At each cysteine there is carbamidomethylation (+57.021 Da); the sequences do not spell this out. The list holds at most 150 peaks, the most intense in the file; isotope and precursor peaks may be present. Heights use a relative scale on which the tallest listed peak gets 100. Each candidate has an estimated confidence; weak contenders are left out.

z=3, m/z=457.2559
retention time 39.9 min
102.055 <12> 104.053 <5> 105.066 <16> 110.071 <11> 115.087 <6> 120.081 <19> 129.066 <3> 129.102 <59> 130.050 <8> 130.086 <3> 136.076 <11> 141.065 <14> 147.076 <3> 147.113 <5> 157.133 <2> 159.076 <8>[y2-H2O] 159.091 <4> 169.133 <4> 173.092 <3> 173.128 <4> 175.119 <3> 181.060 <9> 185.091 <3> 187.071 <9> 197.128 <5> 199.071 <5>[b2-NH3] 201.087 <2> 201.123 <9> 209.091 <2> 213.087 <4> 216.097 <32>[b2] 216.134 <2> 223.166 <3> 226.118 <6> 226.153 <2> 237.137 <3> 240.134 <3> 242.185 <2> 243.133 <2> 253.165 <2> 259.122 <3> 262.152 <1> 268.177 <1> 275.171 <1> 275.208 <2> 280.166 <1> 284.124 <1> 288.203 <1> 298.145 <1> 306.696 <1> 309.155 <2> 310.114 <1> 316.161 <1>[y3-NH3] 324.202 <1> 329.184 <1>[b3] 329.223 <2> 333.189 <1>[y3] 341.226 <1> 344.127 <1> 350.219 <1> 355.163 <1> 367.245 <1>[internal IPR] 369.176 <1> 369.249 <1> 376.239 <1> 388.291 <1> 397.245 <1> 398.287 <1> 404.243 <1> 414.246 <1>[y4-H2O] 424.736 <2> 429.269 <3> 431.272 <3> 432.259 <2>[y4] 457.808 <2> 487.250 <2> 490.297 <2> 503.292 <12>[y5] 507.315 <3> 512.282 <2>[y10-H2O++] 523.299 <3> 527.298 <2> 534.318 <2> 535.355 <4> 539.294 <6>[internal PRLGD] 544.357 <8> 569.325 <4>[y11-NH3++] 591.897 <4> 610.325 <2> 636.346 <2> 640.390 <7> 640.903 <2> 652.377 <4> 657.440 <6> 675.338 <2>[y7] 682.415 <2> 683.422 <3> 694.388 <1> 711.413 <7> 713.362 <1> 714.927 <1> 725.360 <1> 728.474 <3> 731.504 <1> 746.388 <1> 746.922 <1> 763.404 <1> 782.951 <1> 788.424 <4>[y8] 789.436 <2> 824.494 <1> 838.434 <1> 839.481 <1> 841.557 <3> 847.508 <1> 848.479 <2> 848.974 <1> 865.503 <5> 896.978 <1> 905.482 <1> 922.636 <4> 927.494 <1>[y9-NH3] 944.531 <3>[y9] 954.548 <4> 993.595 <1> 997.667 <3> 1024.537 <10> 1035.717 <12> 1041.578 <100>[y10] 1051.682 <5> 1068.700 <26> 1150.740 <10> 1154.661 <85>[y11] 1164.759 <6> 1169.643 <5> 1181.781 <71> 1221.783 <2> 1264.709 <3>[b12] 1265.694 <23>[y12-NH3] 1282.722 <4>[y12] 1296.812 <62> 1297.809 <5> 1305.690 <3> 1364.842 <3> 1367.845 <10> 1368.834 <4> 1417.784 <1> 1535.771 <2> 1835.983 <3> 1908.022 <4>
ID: SQIPRLGDAVRAS
Certainty: 0.99
Other candidates: none
Calculated mass: 1368.7474 Da
Error: -1.1 ppm
Matched intensity: 32%
Backbone bonds with an ion: 10 of 12
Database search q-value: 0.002
Residues whose order the peaks leave open: G7-D8, R11-A12

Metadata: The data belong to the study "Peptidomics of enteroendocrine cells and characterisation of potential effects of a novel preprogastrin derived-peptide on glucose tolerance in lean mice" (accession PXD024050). Source species: Mus musculus. No protease was added before measurement. Spectrometer: Q Exactive.